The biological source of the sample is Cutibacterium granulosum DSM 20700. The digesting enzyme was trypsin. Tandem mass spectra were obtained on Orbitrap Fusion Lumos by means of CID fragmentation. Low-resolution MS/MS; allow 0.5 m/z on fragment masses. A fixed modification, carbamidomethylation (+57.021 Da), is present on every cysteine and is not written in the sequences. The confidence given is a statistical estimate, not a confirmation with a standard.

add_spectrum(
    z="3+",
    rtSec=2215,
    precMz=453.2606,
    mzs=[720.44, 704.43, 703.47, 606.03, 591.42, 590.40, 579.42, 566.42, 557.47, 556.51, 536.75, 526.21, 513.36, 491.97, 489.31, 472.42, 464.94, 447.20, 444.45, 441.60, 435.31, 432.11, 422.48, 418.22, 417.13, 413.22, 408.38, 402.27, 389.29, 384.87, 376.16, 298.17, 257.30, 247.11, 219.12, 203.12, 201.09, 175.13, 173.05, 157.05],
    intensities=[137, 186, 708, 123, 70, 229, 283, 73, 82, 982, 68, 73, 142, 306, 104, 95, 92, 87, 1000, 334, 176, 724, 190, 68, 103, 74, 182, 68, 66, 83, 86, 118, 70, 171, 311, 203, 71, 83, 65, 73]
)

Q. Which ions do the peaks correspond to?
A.
175.13: y1 +R
384.87: y6(2+)
435.31: y7(2+) +T
491.97: y8(2+) +L
556.51: y9(2+) +E
606.03: y10(2+) +V
247.11: b2 +M[Oxidation]V
376.16: b3 +E
489.31: b4 +L
590.40: b5 +T
703.47: b6 +L
219.12: a2
591.42: b5+i
704.43: b6+i

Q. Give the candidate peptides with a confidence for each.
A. M[Oxidation]VELTLIRPNR
Match confidence: 99%